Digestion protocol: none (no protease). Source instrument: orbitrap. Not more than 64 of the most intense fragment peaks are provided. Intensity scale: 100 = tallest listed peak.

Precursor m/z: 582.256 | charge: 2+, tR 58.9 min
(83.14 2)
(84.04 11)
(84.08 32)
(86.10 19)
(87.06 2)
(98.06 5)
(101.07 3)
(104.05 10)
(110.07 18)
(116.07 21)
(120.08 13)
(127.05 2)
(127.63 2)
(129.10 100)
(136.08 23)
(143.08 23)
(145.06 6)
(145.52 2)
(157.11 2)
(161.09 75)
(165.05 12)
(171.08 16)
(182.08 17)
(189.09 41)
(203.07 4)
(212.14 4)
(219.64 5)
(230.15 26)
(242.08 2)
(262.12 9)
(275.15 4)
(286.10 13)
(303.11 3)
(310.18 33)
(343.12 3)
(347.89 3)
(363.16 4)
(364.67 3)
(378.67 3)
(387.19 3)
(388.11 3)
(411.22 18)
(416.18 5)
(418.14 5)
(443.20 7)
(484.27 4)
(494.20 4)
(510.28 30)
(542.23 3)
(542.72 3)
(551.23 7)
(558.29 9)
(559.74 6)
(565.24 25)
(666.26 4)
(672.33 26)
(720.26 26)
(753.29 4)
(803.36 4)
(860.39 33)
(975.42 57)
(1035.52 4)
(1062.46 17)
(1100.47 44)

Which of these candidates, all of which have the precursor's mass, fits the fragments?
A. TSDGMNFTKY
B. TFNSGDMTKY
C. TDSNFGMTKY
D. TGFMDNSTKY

The answer is A. Count the b and y ions that match: 10 for A, 6 for B, 7 for C and 6 for D.

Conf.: 99%
Fragment matches: 161.09: a_2 | 975.42: y_8 | 189.09: b_2 | 860.39: y_7 | 310.18: y_2 | 84.08: imm(K-NH3) | 230.15: internal TK | 672.33: y_5 | 136.08: imm(Y) | 411.22: y_3 | 182.08: y_1 | 1062.46: y_9 | 171.08: b_2-H2O | 286.10: b_3-H2O | 120.08: imm(F) | 104.05: imm(M) | 558.29: y_4 | 262.12: internal NF | 418.14: internal DGMN | 363.16: internal NFT | 212.14: internal TK-H2O | 203.07: internal SD | 753.29: b_7 | 303.11: internal GMN | 343.12: b_4-H2O | 87.06: imm(N)